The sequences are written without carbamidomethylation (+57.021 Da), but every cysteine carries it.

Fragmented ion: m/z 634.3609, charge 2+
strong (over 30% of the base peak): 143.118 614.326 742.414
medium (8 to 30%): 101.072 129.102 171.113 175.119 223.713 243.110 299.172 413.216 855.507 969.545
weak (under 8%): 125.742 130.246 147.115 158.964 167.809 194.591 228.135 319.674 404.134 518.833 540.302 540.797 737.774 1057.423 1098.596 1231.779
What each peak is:
mz,ion
614.33,y5
143.12,a2
175.12,y1
101.07,imm(Q)
299.17,b3
171.11,b2
969.55,y8
855.51,y7
243.11,internal QN
413.22,b4
540.80,y9-NH3²⁺
540.30,y9-H2O²⁺
228.14,internal VQ
Match: AVQNIKPQVDR [99%]
Molecular formula: C54H94N18O17
Calculated monoisotopic mass: 1266.7044 Da
Error: +2.2 ppm
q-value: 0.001
Observed mass: 1266.707 Da

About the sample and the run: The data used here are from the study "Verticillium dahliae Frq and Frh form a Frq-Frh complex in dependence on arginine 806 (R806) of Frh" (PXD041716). Source species: Verticillium dahliae JR2. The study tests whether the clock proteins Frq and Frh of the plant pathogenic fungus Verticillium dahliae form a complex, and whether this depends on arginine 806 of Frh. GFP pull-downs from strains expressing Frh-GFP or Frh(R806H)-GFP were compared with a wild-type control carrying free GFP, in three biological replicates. The sample: strain: JR2; material: mycelium; medium: simulated xylem medium; time: 2 days; extract: GFP pull-down eluate. Proteins were subjected to digestion with trypsin. MS used: Q Exactive HF. Fragment peaks have been charge-reduced to 1+ wherever their charge could be determined.